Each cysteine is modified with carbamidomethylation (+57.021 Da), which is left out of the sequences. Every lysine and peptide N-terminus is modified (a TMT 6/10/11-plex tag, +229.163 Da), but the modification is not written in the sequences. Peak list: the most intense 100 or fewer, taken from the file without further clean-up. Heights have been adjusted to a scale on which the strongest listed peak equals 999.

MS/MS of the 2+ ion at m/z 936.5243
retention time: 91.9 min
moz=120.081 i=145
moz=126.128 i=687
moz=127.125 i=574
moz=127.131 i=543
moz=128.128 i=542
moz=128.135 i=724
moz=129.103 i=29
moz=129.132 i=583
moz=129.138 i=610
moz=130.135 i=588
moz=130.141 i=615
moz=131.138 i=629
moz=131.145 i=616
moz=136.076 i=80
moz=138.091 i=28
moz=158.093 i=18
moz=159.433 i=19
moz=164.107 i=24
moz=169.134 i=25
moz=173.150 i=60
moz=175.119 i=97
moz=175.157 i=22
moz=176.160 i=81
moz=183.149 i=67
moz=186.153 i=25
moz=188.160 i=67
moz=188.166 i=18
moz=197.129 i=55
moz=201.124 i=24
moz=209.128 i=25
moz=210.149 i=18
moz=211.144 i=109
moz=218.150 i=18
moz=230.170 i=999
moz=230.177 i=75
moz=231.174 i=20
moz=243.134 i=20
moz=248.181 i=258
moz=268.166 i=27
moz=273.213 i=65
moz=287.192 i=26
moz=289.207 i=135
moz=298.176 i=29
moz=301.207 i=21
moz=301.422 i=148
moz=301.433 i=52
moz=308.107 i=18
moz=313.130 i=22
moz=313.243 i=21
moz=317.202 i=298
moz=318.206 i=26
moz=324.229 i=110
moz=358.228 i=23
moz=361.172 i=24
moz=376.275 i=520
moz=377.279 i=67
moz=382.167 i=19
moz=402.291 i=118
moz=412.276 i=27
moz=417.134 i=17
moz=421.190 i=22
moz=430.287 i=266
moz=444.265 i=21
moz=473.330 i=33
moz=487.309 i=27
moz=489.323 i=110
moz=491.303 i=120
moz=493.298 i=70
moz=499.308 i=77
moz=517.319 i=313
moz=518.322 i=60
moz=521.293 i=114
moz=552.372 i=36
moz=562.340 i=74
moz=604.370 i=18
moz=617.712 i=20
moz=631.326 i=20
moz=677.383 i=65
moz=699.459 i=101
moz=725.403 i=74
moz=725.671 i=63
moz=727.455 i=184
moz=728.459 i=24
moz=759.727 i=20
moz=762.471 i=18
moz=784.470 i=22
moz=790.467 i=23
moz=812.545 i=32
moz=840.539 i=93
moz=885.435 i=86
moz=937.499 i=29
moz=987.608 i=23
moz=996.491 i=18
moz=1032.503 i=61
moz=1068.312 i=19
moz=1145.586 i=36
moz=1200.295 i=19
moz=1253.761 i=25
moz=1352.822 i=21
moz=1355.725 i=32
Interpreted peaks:
376.28 y1
491.30 y2
562.34 y3
725.40 y4
885.44 y5
1032.50 y6
1145.59 y7
1355.73 y9
317.20 b1
430.29 b2
517.32 b3
727.46 b5
840.54 b6
987.61 b7
412.28 b2-H2O
499.31 b3-H2O
289.21 a1
402.29 a2
489.32 a3
699.46 a5
812.55 a6
183.15 int PL-CO
201.12 int LS
211.14 int PL
298.18 int LSP
308.11 int FC
324.23 int PLL
421.19 int LFC
631.33 int PLLFC
120.08 immonium F
136.08 immonium Y
230.17 intact tag
126.13 reporter ion
127.13 reporter ion
127.13 reporter ion
128.13 reporter ion
128.14 reporter ion
129.13 reporter ion
129.14 reporter ion
130.14 reporter ion
130.14 reporter ion
131.14 reporter ion
131.15 reporter ion
231.17 intact tag isotope
318.21 b1 isotope
377.28 y1 isotope
518.32 b3 isotope
728.46 b5 isotope
Peptide matches:
  SLSPLLFCYADK	0.99
Modified residues: only the fixed ones | Precursor mass error: +3.8 ppm | Matched intensity: 84% | Cleavages seen: 10 of 11 | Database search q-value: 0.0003 | From protein: Vacuolar protein sorting 13D (Vps13d, B1ART2) | Protein positions: 3318-3329 | Residues the ladder does not order: P4-L5

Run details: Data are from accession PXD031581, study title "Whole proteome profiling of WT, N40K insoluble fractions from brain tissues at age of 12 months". Species of origin: Mus musculus. Sample details: run type: fraction series; material: hippocampus; time: 12 months of age; extract: RIPA-insoluble fraction (8 M urea, 2% SDS); tmt mix: wild type and N40K transgenic; fraction: 34. The protease used was trypsin. How were the spectra acquired? On Q Exactive HF, using HCD.